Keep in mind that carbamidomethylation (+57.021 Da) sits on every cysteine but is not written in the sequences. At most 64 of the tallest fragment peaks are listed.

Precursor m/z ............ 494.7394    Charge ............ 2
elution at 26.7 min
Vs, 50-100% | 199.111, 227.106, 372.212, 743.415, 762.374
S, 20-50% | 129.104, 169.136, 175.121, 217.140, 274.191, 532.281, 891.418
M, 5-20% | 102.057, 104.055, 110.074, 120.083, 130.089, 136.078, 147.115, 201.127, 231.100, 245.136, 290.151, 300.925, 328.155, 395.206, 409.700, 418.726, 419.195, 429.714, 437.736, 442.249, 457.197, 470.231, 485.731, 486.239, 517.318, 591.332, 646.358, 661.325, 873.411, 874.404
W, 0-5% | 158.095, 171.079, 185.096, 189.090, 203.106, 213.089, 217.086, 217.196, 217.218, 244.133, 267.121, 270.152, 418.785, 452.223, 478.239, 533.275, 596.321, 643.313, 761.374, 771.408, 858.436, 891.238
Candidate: PETEIEDR
Confidence: very high, 99%
Chemical formula: C40H65N11O18; Monoisotopic mass: 987.4509 Da; Mass error: +13.5 ppm; Bond coverage: 7 of 7; Residues whose order the peaks leave open: none
Interpreted peaks: 102.057: Imm-E, 158.095: y1-NH3, 175.121: y1, 199.111: a2, 203.106: ET-CO internal, 213.089: ET-H2O internal, 227.106: b2, 231.100: ET internal, 290.151: y2, 328.155: b3, 419.195: y3, 457.197: b4, 485.731: prec-H2O++, 532.281: y4, 643.313: y5-H2O, 661.325: y5, 762.374: y6, 873.411: y7-H2O, 891.418: y7

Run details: Conditions of this sample: material: bacterial cells; medium: meat simulation medium; time: exponential growth phase. Enzyme used for proteolysis: trypsin. Mass spectrometer Q Exactive HF-X, fragmentation HCD.